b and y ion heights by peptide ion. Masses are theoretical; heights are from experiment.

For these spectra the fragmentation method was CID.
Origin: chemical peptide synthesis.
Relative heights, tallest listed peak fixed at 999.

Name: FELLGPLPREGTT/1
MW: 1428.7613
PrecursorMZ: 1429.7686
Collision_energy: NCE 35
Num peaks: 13
657.361 10 b6
660.331 70 y6
770.445 20 b7
773.415 10 y7
870.468 50 y8
927.489 120 y9
1023.599 130 b9
1040.573 60 y10
1152.641 130 b10
1153.658 999 y11
1209.663 40 b11
1282.700 110 y12
1310.710 120 b12

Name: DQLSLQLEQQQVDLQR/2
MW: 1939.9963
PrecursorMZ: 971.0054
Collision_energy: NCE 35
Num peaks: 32
303.178 91 y2
357.177 91 b3
416.262 409 y3
444.209 91 b4
531.289 954 y4
557.293 91 b5
572.291 45 y9²⁺
628.833 91 y10²⁺
630.357 545 y5
685.352 272 b6
692.863 136 y11²⁺
749.405 91 y12²⁺
758.416 590 y6
792.921 272 y13²⁺
798.436 409 b7
849.463 318 y14²⁺
886.474 590 y7
913.492 409 y15²⁺
927.478 863 b8
1014.533 500 y8
1055.537 272 b9
1143.575 772 y9
1183.595 454 b10
1256.659 636 y10
1311.654 363 b11
1384.718 454 y11
1410.722 999 b12
1497.802 182 y12
1525.749 318 b13
1584.834 136 y13
1638.833 409 b14
1766.892 318 b15

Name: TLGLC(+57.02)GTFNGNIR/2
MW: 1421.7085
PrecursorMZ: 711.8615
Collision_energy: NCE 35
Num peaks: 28
215.139 40 b2
272.160 70 b3
288.203 50 y2
360.693 20 y6²⁺
385.245 90 b4
402.246 60 y3
411.217 20 y7²⁺
439.728 30 y8²⁺
459.267 120 y4
519.743 160 y9²⁺
545.275 80 b5
573.310 230 y5
576.285 230 y10²⁺
602.297 40 b6
604.796 380 y11²⁺
661.338 80 y12²⁺
703.344 999 b7
720.379 180 y6
821.426 120 y7
850.413 80 b8
878.448 370 y8
964.456 120 b9
1021.477 60 b10
1038.479 390 y9
1135.520 40 b11
1151.563 20 y10
1208.584 110 y11
1248.604 70 b12

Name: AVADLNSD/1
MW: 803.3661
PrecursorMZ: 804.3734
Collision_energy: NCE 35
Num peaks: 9
242.150 10 b3
335.120 60 y3
357.177 150 b4
448.204 130 y4
470.261 869 b5
563.231 270 y5
584.304 919 b6
634.268 619 y6
671.336 999 b7

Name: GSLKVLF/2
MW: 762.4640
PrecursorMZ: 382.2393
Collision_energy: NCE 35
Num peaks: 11
145.061 80 b2
166.086 529 y1
258.145 10 b3
279.170 70 y2
299.700 20 b6²⁺
310.213 70 y5²⁺
353.729 30 y6²⁺
485.308 70 b5
506.334 180 y4
598.392 999 b6
619.418 320 y5

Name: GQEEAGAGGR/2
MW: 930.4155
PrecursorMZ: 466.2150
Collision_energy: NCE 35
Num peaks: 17
186.087 370 b2
209.114 10 y5²⁺
289.162 390 y3
315.130 170 b3
360.199 140 y4
373.675 40 y8²⁺
417.220 699 y5
437.704 50 y9²⁺
444.173 250 b4
488.258 290 y6
515.210 230 b5
572.231 50 b6
617.300 360 y7
643.268 160 b7
700.290 20 b8
746.343 999 y8
757.311 60 b9

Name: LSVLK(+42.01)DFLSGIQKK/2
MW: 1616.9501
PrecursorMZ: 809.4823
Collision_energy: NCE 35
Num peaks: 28
275.208 40 y2
300.192 60 b3
387.248 10 y7²⁺
403.266 90 y3
413.276 50 b4
516.350 60 y4
518.295 20 y9²⁺
573.372 270 y5
583.381 80 b5
603.348 170 y10²⁺
660.404 999 y6
698.408 160 b6
709.424 450 y12²⁺
736.430 20 b13²⁺
752.940 260 y13²⁺
773.488 310 y7
845.477 70 b7
920.556 639 y8
958.561 90 b8
1035.583 969 y9
1045.593 50 b9
1102.614 60 b10
1205.689 519 y10
1215.698 90 b11
1318.773 160 y11
1343.757 60 b12
1417.841 30 y12
1471.852 30 b13

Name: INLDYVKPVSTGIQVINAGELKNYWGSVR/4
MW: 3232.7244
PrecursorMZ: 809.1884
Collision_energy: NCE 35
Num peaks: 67
341.218 30 b3
418.241 30 y4
441.217 10 y7²⁺
456.245 30 b4
472.266 10 b8²⁺
498.588 10 y13³⁺
505.264 10 y8²⁺
536.283 20 y14³⁺
561.806 30 y9²⁺
569.306 20 y15³⁺
604.320 100 y5
611.992 60 y16³⁺
619.309 60 b5
626.328 50 y10²⁺
644.351 30 b12²⁺
649.686 60 y17³⁺
654.838 110 y11²⁺
668.694 20 y18³⁺
690.357 110 y12²⁺
700.893 40 b13²⁺
702.376 90 y19³⁺
718.377 120 b6
731.387 40 y20³⁺
747.378 210 y13²⁺
764.410 20 y21³⁺
764.922 150 b14²⁺
767.383 30 y6
785.109 30 b22³⁺
796.760 150 y22³⁺
803.920 20 y14²⁺
814.456 30 b15²⁺
823.123 20 b23³⁺
839.459 130 y23³⁺
846.472 30 b7
853.455 539 y15²⁺
870.998 20 b16²⁺
872.482 160 y24³⁺
877.478 100 b24³⁺
881.426 80 y7
917.484 599 y16²⁺
926.836 240 y25³⁺
928.020 70 b17²⁺
939.504 10 b25³⁺
943.525 10 b8
958.511 20 b26³⁺
963.538 50 b18²⁺
965.178 539 y26³⁺
974.026 50 y17²⁺
987.522 10 b27³⁺
992.049 50 b19²⁺
1002.873 999 y27³⁺
1009.521 50 y8
1020.545 20 b28³⁺
1040.887 210 y28³⁺
1042.593 140 b9
1053.061 40 y19²⁺
1056.570 10 b20²⁺
1096.577 50 y20²⁺
1113.112 20 b21²⁺
1122.605 30 y9
1129.625 20 b10
1146.111 30 y21²⁺
1194.637 60 y22²⁺
1230.673 20 b11
1287.694 50 b12
1315.713 10 b24²⁺
1400.778 40 b13